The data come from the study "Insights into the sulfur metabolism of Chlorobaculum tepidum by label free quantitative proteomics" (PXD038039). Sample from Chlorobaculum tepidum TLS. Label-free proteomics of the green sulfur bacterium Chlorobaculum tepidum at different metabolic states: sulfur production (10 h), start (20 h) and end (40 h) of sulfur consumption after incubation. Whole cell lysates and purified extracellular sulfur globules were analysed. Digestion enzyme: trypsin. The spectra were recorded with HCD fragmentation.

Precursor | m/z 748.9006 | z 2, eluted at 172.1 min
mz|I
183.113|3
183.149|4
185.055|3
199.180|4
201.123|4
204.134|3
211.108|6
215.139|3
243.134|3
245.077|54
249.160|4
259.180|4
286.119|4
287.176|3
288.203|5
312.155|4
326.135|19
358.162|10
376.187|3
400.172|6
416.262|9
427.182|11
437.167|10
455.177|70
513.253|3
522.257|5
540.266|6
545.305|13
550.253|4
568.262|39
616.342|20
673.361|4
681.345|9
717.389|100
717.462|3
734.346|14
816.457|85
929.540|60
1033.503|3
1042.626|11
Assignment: (-17.03)-QVDELLVTAEQLR, almost certain, 99%
Mods: cyclisation to pyroglutamate on the N-terminus; Monoisotopic mass: 1495.7882 Da; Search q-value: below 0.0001; Protein's organism: Chlorobaculum tepidum; Neutral mass: 1495.787 Da; Order not fixed by the main ion series: Q1-V2, L12-R13
Assignments: 288.20 y2 +LR, 416.26 y3 +Q, 545.31 y4 +E, 616.34 y5 +A, 717.39 y6 +T, 816.46 y7 +V, 929.54 y8 +L, 1042.63 y9 +L, 211.11 b2 +(-17.03)-QV, 326.14 b3 +D, 455.18 b4 +E, 568.26 b5 +L, 681.35 b6 +L, 437.17 b4-18, 550.25 b5-18, 183.11 a2, 427.18 a4, 540.27 a5, 201.12 internal VT, 215.14 internal EL-28, 243.13 internal EL, 245.08 internal DE, 358.16 internal DEL